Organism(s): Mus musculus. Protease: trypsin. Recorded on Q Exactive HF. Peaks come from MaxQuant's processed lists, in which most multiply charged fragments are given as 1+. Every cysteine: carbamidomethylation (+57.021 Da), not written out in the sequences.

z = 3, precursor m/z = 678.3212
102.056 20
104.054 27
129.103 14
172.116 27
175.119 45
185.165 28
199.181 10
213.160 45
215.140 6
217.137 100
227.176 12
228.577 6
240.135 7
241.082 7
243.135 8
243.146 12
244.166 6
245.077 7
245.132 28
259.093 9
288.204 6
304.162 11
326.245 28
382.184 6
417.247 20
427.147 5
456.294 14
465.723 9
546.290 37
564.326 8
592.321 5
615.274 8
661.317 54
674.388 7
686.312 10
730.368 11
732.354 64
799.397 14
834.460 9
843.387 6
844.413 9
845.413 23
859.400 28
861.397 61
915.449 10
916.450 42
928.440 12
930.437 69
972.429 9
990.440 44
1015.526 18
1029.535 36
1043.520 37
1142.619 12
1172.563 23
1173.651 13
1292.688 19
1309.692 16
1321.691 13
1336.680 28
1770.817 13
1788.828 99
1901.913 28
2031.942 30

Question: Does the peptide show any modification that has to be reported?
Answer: Modifications to report: none.

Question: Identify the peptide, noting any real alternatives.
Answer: MLAEREEALEEADELER (0.99)

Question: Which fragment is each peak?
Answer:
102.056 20 E immonium
104.054 27 M immonium
129.103 14 n/a
172.116 27 n/a
175.119 45 y1
185.165 28 n/a
199.181 10 n/a
213.160 45 n/a
215.140 6 internal-LE-CO
217.137 100 a2
227.176 12 n/a
228.577 6 n/a
240.135 7 n/a
241.082 7 internal-EE-H2O
243.135 8 internal-LE
243.146 12 n/a
244.166 6 n/a
245.077 7 internal-DE
245.132 28 b2
259.093 9 internal-EE
288.204 6 n/a
304.162 11 y2
326.245 28 n/a
382.184 6 n/a
417.247 20 y3
427.147 5 n/a
456.294 14 n/a
465.723 9 b8++
546.290 37 y4
564.326 8 n/a
592.321 5 n/a
615.274 8 n/a
661.317 54 y5
674.388 7 n/a
686.312 10 n/a
730.368 11 n/a
732.354 64 y6
799.397 14 n/a
834.460 9 n/a
843.387 6 y7-H2O
844.413 9 n/a
845.413 23 n/a
859.400 28 b7
861.397 61 y7
915.449 10 n/a
916.450 42 n/a
928.440 12 n/a
930.437 69 b8
972.429 9 y8-H2O
990.440 44 y8
1015.526 18 a9
1029.535 36 n/a
1043.520 37 b9
1142.619 12 n/a
1172.563 23 b10
1173.651 13 n/a
1292.688 19 n/a
1309.692 16 n/a
1321.691 13 n/a
1336.680 28 n/a
1770.817 13 y15-H2O
1788.828 99 y15
1901.913 28 y16
2031.942 30 n/a

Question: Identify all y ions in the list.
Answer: y1, y2, y3, y4, y5, y6, y7, y8, y15 and y16.